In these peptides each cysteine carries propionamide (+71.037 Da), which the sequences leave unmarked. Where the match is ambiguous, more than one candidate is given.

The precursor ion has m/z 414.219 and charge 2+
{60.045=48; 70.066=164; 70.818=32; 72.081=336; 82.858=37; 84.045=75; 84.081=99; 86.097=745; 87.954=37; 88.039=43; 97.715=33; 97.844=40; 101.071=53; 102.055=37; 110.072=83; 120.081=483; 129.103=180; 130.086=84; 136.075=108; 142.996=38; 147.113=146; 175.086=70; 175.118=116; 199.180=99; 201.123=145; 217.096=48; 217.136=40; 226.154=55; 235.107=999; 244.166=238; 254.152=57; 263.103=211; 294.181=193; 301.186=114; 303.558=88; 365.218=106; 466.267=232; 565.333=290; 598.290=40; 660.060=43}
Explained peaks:
ion	m/z
y1 +K	147.113
y2 +F	294.181
y3 +A	365.218
y4 +T	466.267
y5 +V	565.333
b2 +DF	263.103
y1-H2O	129.103
y1-NH3	130.086
a1	88.039
a2	235.107
internal VT	201.123
immonium V	72.081
immonium K-NH3	84.081
immonium F	120.081
Peptide call: DFVTAFK 0.99
PTMs: none; Calculated monoisotopic mass: 826.4225 Da; Cleavages seen: 5 of 6; Protein match: Protein disulfide-isomerase A4 (PDIA4, Q29RV1); Precursor neutral mass: 826.423 Da

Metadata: Sampled organism(s): Bos taurus. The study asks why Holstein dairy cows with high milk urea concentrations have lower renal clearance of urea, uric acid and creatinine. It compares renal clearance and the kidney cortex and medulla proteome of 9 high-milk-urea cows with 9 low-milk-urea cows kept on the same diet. The sample: strain: German Holstein; material: kidney cortex and medulla; medium: total mixed ration, 15% crude protein. Proteins were cut into peptides with trypsin. These spectra were measured on Q Exactive HF.